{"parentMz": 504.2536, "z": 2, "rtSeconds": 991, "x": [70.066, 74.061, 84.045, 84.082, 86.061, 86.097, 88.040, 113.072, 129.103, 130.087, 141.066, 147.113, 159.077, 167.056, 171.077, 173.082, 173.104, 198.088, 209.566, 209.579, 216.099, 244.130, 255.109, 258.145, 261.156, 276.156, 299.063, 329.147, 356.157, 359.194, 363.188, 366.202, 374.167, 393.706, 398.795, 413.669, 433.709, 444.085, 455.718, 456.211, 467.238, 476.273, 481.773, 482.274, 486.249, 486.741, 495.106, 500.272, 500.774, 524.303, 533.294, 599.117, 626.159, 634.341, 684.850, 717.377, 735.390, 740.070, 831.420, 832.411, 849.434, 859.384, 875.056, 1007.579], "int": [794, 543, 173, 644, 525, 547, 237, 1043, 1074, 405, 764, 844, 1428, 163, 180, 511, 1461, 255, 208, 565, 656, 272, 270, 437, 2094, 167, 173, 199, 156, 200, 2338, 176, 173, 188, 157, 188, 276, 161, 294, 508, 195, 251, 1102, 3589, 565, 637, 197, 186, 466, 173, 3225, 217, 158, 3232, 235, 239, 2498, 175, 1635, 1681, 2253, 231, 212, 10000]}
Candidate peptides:
* GTNTTGISEK (prob. 99%)
Modified residues: none; Calculated monoisotopic mass: 1006.4931 Da; Precursor error: -0.5 ppm; Matched intensity: 48%; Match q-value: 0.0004; Source protein: Interferon-induced protein 44 (IFI44, Q8TCB0); Protein's organism: Homo sapiens; Neutral mass: 1006.493 Da
Assignments:
  74.06 T immonium
  84.05 E-H2O immonium
  84.08 K-NH3 immonium
  86.10 L/I immonium
  129.10 y1-H2O
  130.09 y1-NH3
  141.07 b2-H2O
  147.11 y1
  159.08 b2
  198.09 internal TN-H2O
  216.10 internal TN
  255.11 b3-H2O
  258.15 y2-H2O
  276.16 y2
  356.16 b4-H2O
  359.19 y7-H2O(2+)
  363.19 y3
  374.17 b4
  476.27 y4
  533.29 y5
  634.34 y6
  717.38 y7-H2O
  735.39 y7
  831.42 y8-H2O
  832.41 y8-NH3
  849.43 y8

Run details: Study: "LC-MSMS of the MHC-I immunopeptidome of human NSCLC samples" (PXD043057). organism=Homo sapiens. Sample details: material: lung tumor tissue; clinical group: non-small cell lung carcinoma; extract: MHC class I immunoprecipitation (W6/32), eluted peptides. The peptides were not produced by a protease digestion step. Measurements were performed with orbitrap as the instrument.